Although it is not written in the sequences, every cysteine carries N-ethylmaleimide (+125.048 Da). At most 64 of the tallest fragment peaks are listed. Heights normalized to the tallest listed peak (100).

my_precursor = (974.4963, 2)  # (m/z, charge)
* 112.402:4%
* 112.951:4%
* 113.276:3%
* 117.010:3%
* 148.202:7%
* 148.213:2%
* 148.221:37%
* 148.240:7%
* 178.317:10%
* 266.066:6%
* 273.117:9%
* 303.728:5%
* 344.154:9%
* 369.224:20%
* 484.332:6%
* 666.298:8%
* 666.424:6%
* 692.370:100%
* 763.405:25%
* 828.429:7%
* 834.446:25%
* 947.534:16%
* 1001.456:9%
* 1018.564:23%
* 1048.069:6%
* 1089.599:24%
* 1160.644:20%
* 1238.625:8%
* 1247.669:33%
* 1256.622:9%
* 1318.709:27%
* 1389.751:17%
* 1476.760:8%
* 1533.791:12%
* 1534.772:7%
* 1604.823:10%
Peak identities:
692.370,y6
1247.669,y13
1318.709,y14
834.446,y8
763.405,y7
1089.599,y11
1018.564,y10
1160.644,y12
369.224,y3
1389.751,y15
947.534,y9
1533.791,y17
1604.823,y18
344.154,b4
273.117,b3
1001.456,b13
1256.622,b16
1238.625,b16-H2O
1476.760,y16
ID: NSAAAGSAASAAALAAPPEPPR (prob. 99%)
Calculated monoisotopic mass: 1946.9810 Da; Matched intensity: 76%; Observed mass: 1946.978 Da; Residues whose order the peaks leave open: N1-A3, P17-E19, P20-R22

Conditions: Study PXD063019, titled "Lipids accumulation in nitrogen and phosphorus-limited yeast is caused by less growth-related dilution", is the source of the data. The study's record names Yarrowia lipolytica and Rhodotorula toruloides. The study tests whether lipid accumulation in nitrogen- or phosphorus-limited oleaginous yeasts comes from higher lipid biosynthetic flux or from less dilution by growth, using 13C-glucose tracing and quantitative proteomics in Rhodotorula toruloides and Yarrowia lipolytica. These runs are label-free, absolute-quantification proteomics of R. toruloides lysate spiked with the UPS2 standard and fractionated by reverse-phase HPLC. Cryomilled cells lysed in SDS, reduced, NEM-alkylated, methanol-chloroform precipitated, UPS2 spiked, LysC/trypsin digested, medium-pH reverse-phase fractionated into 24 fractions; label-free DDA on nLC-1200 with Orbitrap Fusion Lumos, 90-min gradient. Sample details: strain: IFO0880; material: cells; method: label-free data-dependent acquisition, Orbitrap Fusion Lumos. The protease used was trypsin. Fragmentation mode: HCD.